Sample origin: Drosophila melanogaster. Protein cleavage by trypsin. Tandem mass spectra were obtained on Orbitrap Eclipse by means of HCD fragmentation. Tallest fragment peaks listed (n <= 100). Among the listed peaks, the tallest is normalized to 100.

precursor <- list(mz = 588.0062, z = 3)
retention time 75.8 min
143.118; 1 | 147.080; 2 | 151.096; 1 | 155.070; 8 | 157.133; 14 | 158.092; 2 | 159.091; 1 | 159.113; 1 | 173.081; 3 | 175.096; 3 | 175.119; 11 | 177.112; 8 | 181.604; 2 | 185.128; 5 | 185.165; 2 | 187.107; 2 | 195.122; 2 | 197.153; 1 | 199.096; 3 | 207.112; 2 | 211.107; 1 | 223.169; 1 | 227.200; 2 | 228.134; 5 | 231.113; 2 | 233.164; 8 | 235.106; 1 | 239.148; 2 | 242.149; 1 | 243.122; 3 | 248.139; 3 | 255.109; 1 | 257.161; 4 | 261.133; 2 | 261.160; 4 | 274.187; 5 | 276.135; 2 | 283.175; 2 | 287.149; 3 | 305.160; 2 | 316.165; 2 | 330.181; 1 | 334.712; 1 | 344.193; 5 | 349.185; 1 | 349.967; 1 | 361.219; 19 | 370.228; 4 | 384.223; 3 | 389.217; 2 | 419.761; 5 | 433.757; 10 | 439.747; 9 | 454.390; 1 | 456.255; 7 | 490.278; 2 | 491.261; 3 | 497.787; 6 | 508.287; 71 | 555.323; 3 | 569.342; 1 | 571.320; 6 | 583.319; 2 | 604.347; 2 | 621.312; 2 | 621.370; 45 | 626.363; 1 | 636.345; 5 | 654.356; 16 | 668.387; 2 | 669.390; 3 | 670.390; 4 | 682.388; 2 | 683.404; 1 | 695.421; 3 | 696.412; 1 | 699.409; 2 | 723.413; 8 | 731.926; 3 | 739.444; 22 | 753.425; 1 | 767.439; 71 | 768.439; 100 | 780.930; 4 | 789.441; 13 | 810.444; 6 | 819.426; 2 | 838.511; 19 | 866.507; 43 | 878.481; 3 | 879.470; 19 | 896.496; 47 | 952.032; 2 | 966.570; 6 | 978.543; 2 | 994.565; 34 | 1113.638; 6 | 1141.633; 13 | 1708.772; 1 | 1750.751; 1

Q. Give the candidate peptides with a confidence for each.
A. AIDRPTLVQFLFSVR (confidence 99%)

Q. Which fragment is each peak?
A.
  157.133 a(2)
  158.092 y(1)-NH3
  159.113 internal SV-CO
  175.119 y(1)
  185.128 b(2)
  187.107 internal SV
  207.112 internal FS-CO
  228.134 internal VQ
  233.164 internal FL-CO
  235.106 internal FS
  248.139 internal QF-CO
  257.161 y(2)-NH3
  261.160 internal FL
  274.187 y(2)
  276.135 internal QF
  344.193 y(3)-NH3
  361.219 y(3)
  384.223 b(7)(2+)
  389.217 internal QFL
  433.757 b(8)(2+)
  439.747 y(7)-H2O(2+)
  456.255 b(4)
  490.278 y(4)-H2O
  491.261 y(4)-NH3
  497.787 b(9)(2+)
  508.287 y(4)
  571.320 b(10)(2+)
  604.347 y(5)-NH3
  621.370 y(5)
  626.363 a(6)
  636.345 b(6)-H2O
  654.356 b(6)
  723.413 y(12)-NH3(2+)
  731.926 y(12)(2+)
  739.444 a(7)
  767.439 b(7)
  768.439 y(6)
  780.930 y(13)-NH3(2+)
  789.441 y(13)(2+)
  838.511 a(8)
  866.507 b(8)
  878.481 y(7)-H2O
  879.470 y(7)-NH3
  896.496 y(7)
  966.570 a(9)
  978.543 y(8)-NH3
  994.565 b(9)
  1113.638 a(10)
  1141.633 b(10)

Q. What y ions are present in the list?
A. y1, y2, y3, y4, y5, y6, y7, y12 and y13.

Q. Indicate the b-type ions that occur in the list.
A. b2, b4, b6, b7, b8, b9 and b10.

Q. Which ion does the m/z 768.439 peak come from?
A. The ion y(6) gives the peak at m/z 768.439; it corresponds to the last 6 residues (FLFSVR), charge 1+.

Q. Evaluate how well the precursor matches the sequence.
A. Theoretical m/z 588.0052; mass error +1.7 ppm.